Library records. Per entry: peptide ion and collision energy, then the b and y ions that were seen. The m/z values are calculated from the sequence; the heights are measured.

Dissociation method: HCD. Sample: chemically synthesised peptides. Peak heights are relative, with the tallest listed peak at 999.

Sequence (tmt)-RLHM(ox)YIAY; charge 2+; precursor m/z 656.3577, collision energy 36
m/z 182.081 (I 410) (y1)
m/z 253.118 (I 230) (y2)
m/z 386.271 (I 230) (b1)
m/z 392.228 (I 819) (b4 2+)
m/z 473.760 (I 999) (b5 2+)
m/z 499.355 (I 102) (b2)
m/z 530.302 (I 461) (b6 2+)
m/z 565.821 (I 256) (b7 2+)
m/z 636.414 (I 256) (b3)
m/z 783.450 (I 77) (b4)
m/z 946.513 (I 128) (b5)

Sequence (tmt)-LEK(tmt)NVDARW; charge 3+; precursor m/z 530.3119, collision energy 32
m/z 205.097 (I 30) (y1)
m/z 343.254 (I 20) (b1)
m/z 415.281 (I 20) (b3 2+)
m/z 432.235 (I 569) (y3)
m/z 472.297 (I 70) (b2)
m/z 521.837 (I 40) (b5 2+)
m/z 547.262 (I 10) (y4)
m/z 559.319 (I 10) (y7 2+)
m/z 579.350 (I 999) (b6 2+)
m/z 614.869 (I 50) (b7 2+)

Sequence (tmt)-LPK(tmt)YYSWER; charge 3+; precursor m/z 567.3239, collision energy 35
m/z 175.119 (I 549) (y1)
m/z 304.162 (I 20) (y2)
m/z 343.254 (I 400) (b1)
m/z 399.286 (I 80) (b3 2+)
m/z 480.818 (I 120) (b4 2+)
m/z 490.241 (I 20) (y3)
m/z 562.349 (I 160) (b5 2+)
m/z 577.273 (I 50) (y4)
m/z 605.865 (I 340) (b6 2+)
m/z 630.832 (I 30) (y7 2+)
m/z 679.359 (I 999) (y8 2+)
m/z 698.905 (I 160) (b7 2+)
m/z 740.336 (I 50) (y5)
m/z 763.426 (I 260) (b8 2+)
m/z 1357.710 (I 20) (y8)

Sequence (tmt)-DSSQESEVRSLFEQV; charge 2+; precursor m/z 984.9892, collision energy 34
m/z 345.197 (I 999) (b1)
m/z 432.229 (I 70) (b2)
m/z 519.261 (I 90) (b3)
m/z 624.307 (I 210) (b9 2+)
m/z 647.320 (I 170) (b4)
m/z 667.823 (I 60) (b10 2+)
m/z 724.365 (I 50) (b11 2+)
m/z 776.362 (I 280) (b5)
m/z 797.899 (I 120) (b12 2+)
m/z 862.420 (I 450) (b13 2+)
m/z 863.394 (I 140) (b6)
m/z 878.473 (I 110) (y7)
m/z 926.450 (I 210) (b14 2+)
m/z 977.541 (I 320) (y8)
m/z 992.437 (I 360) (b7)
m/z 1091.505 (I 130) (b8)
m/z 1193.616 (I 220) (y10)
m/z 1537.749 (I 80) (y13)
m/z 1624.781 (I 200) (y14)

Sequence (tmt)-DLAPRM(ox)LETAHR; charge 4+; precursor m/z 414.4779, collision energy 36
m/z 156.593 (I 230) (y2 2+)
m/z 175.119 (I 629) (y1)
m/z 192.111 (I 100) (y3 2+)
m/z 242.635 (I 60) (y4 2+)
m/z 312.178 (I 549) (y2)
m/z 345.197 (I 799) (b1)
m/z 383.215 (I 519) (y3)
m/z 391.740 (I 470) (b5 2+)
m/z 458.281 (I 999) (b2)
m/z 465.257 (I 330) (b6 2+)
m/z 484.263 (I 500) (y4)
m/z 521.799 (I 190) (b7 2+)
m/z 529.318 (I 280) (b3)
m/z 563.793 (I 50) (y9 2+)
m/z 586.321 (I 120) (b8 2+)
m/z 613.305 (I 80) (y5)
m/z 626.371 (I 40) (b4)
m/z 636.845 (I 20) (b9 2+)
m/z 726.389 (I 20) (y6)

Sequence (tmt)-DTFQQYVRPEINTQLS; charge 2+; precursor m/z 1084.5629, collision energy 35
m/z 106.050 (I 30) (y1)
m/z 219.134 (I 40) (y2)
m/z 345.197 (I 999) (b1)
m/z 347.193 (I 40) (y3)
m/z 446.245 (I 410) (b2)
m/z 448.240 (I 20) (y4)
m/z 562.283 (I 10) (y5)
m/z 593.313 (I 310) (b3)
m/z 634.335 (I 220) (b8 2+)
m/z 675.367 (I 20) (y6)
m/z 682.862 (I 20) (b9 2+)
m/z 721.372 (I 360) (b4)
m/z 747.383 (I 340) (b10 2+)
m/z 803.925 (I 80) (b11 2+)
m/z 804.410 (I 70) (y7)
m/z 849.430 (I 380) (b5)
m/z 860.946 (I 220) (b12 2+)
m/z 861.944 (I 10) (y14 2+)
m/z 901.463 (I 80) (y8)
m/z 911.470 (I 260) (b13 2+)
m/z 975.500 (I 919) (b14 2+)
m/z 1012.494 (I 290) (b6)
m/z 1032.042 (I 380) (b15 2+)
m/z 1057.564 (I 160) (y9)
m/z 1111.562 (I 250) (b7)
m/z 1156.632 (I 90) (y10)
m/z 1267.663 (I 110) (b8)
m/z 1319.695 (I 140) (y11)
m/z 1447.754 (I 100) (y12)
m/z 1493.759 (I 50) (b10)
m/z 1575.812 (I 80) (y13)
m/z 1606.843 (I 20) (b11)
m/z 1720.886 (I 40) (b12)
m/z 1722.881 (I 80) (y14)
m/z 1821.933 (I 10) (b13)
m/z 1823.929 (I 140) (y15)

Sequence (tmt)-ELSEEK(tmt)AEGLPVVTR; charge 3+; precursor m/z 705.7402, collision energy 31
m/z 175.119 (I 869) (y1)
m/z 276.167 (I 110) (y2)
m/z 286.182 (I 20) (y5 2+)
m/z 359.213 (I 539) (b1)
m/z 375.235 (I 70) (y3)
m/z 472.297 (I 210) (b2)
m/z 474.303 (I 20) (y4)
m/z 559.329 (I 110) (b3)
m/z 571.356 (I 360) (y5)
m/z 587.840 (I 420) (b6 2+)
m/z 623.358 (I 320) (b7 2+)
m/z 649.903 (I 599) (y10 2+)
m/z 687.879 (I 629) (b8 2+)
m/z 688.371 (I 569) (b4)
m/z 714.425 (I 320) (y11 2+)
m/z 716.390 (I 380) (b9 2+)
m/z 741.462 (I 380) (y7)
m/z 772.932 (I 999) (b10 2+)
m/z 778.946 (I 80) (y12 2+)
m/z 817.414 (I 180) (b5)
m/z 822.462 (I 280) (y13 2+)
m/z 870.504 (I 160) (y8)
m/z 870.993 (I 450) (b12 2+)
m/z 879.004 (I 360) (y14 2+)
m/z 920.527 (I 260) (b13 2+)
m/z 941.541 (I 150) (y9)
m/z 971.051 (I 290) (b14 2+)

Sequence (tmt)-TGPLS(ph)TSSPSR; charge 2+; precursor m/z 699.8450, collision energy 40
m/z 175.119 (I 999) (y1)
m/z 262.151 (I 70) (y2)
m/z 331.218 (I 699) (b1)
m/z 359.204 (I 440) (y3)
m/z 388.239 (I 589) (b2)
m/z 446.236 (I 220) (y4)
m/z 485.292 (I 70) (b3)
m/z 533.268 (I 160) (y5)
m/z 598.376 (I 210) (b4)
m/z 634.315 (I 260) (y6)

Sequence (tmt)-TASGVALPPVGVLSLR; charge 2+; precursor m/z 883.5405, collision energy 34
m/z 175.119 (I 170) (y1)
m/z 288.203 (I 30) (y2)
m/z 331.218 (I 240) (b1)
m/z 375.235 (I 30) (y3)
m/z 402.255 (I 220) (b2)
m/z 469.295 (I 20) (y9 2+)
m/z 488.319 (I 30) (y4)
m/z 489.287 (I 170) (b3)
m/z 546.308 (I 160) (b4)
m/z 587.388 (I 10) (y5)
m/z 644.409 (I 60) (y6)
m/z 645.377 (I 330) (b5)
m/z 716.414 (I 569) (b6)
m/z 743.477 (I 10) (y7)
m/z 829.498 (I 999) (b7)
m/z 840.530 (I 70) (y8)
m/z 926.551 (I 20) (b8)
m/z 937.583 (I 899) (y9)
m/z 1050.667 (I 130) (y10)
m/z 1121.704 (I 180) (y11)
m/z 1220.772 (I 40) (y12)
m/z 1277.794 (I 80) (y13)
m/z 1278.762 (I 40) (b12)
m/z 1364.826 (I 80) (y14)
m/z 1435.863 (I 80) (y15)
m/z 1591.962 (I 10) (b15)

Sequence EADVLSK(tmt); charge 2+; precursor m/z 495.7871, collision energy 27
m/z 201.087 (I 30) (b2)
m/z 316.114 (I 250) (b3)
m/z 376.276 (I 250) (y1)
m/z 415.182 (I 120) (b4)
m/z 463.308 (I 999) (y2)
m/z 528.266 (I 60) (b5)
m/z 576.392 (I 829) (y3)
m/z 675.460 (I 110) (y4)
m/z 790.487 (I 90) (y5)

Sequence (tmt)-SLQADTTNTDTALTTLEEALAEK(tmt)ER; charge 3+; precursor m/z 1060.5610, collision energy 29
m/z 175.119 (I 420) (y1)
m/z 304.162 (I 90) (y2)
m/z 317.202 (I 290) (b1)
m/z 331.213 (I 320) (y3 2+)
m/z 430.286 (I 370) (b2)
m/z 431.253 (I 90) (y5 2+)
m/z 487.795 (I 70) (y6 2+)
m/z 523.314 (I 320) (y7 2+)
m/z 558.345 (I 579) (b3)
m/z 587.835 (I 300) (y8 2+)
m/z 629.382 (I 340) (b4)
m/z 661.419 (I 170) (y3)
m/z 708.898 (I 120) (y10 2+)
m/z 744.409 (I 999) (b5)
m/z 759.422 (I 230) (y11 2+)
m/z 790.462 (I 260) (y4)
m/z 809.946 (I 250) (y12 2+)
m/z 845.457 (I 490) (b6)
m/z 861.499 (I 470) (y5)
m/z 866.488 (I 180) (y13 2+)
m/z 946.504 (I 460) (b7)
m/z 952.531 (I 599) (y15 2+)
m/z 974.583 (I 350) (y6)
m/z 1045.620 (I 450) (y7)
m/z 1117.589 (I 120) (y18 2+)
m/z 1161.595 (I 130) (b9)
m/z 1168.113 (I 120) (y19 2+)
m/z 1174.663 (I 480) (y8)
m/z 1218.637 (I 410) (y20 2+)
m/z 1276.151 (I 160) (y21 2+)
m/z 1276.622 (I 819) (b10)
m/z 1303.706 (I 759) (y9)
m/z 1311.669 (I 190) (y22 2+)
m/z 1375.698 (I 100) (y23 2+)
m/z 1377.670 (I 150) (b11)
m/z 1416.790 (I 310) (y10)
m/z 1448.707 (I 240) (b12)
m/z 1503.282 (I 230) (b24 2+)
m/z 1517.837 (I 410) (y11)
m/z 1561.791 (I 200) (b13)
m/z 1618.885 (I 519) (y12)
m/z 1731.969 (I 160) (y13)
m/z 1803.006 (I 90) (y14)

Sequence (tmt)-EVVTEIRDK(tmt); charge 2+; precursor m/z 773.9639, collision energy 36
m/z 359.213 (I 569) (b1)
m/z 376.276 (I 999) (y1)
m/z 458.281 (I 230) (b2)
m/z 557.350 (I 140) (b3)
m/z 586.330 (I 210) (b8 2+)
m/z 594.861 (I 450) (y8 2+)
m/z 760.488 (I 480) (y4)
m/z 787.440 (I 220) (b5)
m/z 1089.646 (I 260) (y7)
m/z 1171.652 (I 210) (b8)
m/z 1188.715 (I 230) (y8)